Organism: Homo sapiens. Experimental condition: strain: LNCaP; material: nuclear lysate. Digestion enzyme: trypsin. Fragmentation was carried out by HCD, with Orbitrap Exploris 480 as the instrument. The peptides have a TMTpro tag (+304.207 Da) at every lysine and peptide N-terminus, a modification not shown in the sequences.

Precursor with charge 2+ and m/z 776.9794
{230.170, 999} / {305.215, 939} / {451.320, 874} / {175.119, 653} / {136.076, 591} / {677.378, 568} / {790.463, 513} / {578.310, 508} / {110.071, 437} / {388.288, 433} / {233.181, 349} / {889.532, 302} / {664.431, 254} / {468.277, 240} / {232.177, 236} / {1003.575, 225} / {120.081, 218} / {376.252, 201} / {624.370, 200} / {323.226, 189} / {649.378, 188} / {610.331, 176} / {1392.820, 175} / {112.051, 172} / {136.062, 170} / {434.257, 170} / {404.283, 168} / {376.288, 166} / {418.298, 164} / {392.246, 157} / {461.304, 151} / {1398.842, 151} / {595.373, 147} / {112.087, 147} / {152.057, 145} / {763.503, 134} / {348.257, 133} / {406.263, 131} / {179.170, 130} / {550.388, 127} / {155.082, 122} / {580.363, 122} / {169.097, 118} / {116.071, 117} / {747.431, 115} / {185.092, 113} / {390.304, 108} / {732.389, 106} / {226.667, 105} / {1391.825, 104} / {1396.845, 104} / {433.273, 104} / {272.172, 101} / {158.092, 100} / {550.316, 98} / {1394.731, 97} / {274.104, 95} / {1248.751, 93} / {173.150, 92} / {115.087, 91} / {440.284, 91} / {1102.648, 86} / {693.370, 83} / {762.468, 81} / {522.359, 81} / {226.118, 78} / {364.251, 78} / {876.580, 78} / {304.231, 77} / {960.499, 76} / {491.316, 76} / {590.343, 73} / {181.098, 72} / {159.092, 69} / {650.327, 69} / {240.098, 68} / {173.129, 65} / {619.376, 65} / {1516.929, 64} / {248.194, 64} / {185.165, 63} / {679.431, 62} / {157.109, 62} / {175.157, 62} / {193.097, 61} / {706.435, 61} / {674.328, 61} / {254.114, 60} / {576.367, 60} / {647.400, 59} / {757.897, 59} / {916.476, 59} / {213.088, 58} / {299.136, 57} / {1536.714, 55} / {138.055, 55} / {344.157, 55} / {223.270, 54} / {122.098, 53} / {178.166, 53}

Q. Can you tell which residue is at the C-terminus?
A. K, that is, lysine.

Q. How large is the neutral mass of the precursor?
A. 1551.944 Da = 2 × (m/z − 1.00728).

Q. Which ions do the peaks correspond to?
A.
451.320 → y1
550.388 → y2
664.431 → y3
763.503 → y4
876.580 → y5
392.246 → b1
578.310 → b3
677.378 → b4
790.463 → b5
889.532 → b6
1003.575 → b7
1102.648 → b8
647.400 → y3-NH3
364.251 → a1
550.316 → a3
762.468 → a5
305.215 → tag ion

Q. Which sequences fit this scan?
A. SGEVLVNVK 99%

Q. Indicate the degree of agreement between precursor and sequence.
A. Taking 776.9813 as the calculated m/z, the error equals -2.5 ppm.